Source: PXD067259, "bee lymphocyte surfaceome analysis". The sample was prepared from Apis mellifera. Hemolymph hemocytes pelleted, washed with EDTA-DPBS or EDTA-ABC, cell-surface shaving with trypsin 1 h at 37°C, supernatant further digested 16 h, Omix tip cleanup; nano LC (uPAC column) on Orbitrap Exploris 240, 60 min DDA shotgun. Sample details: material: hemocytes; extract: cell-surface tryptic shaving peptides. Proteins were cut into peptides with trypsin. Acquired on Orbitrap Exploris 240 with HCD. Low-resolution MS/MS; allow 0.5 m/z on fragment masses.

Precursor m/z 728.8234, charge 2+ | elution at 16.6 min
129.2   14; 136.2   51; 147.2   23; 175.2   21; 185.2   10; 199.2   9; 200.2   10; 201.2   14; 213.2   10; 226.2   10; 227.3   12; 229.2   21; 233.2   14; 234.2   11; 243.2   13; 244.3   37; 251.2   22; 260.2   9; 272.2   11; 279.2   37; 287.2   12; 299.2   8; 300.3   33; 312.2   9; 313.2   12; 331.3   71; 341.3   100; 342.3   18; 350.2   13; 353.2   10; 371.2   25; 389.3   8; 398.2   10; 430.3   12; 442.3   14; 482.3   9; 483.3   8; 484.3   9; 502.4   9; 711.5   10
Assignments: y1 147.2; y2 244.3; y3 341.3; y4 442.3; b2 279.2; b3 350.2; y1-H2O 129.2; y2-H2O 226.2; a2 251.2
ID: YDAEMQNYTPPK
Estimated confidence: near certain
PTMs: none; Molecular formula: C64H93N15O22S; Calculated monoisotopic mass: 1455.6340 Da; Precursor error: -1.2 ppm; Intensity explained: 36%; Neutral mass: 1455.632 Da; Stretches of unproven order: Y1-D2, E4-Y8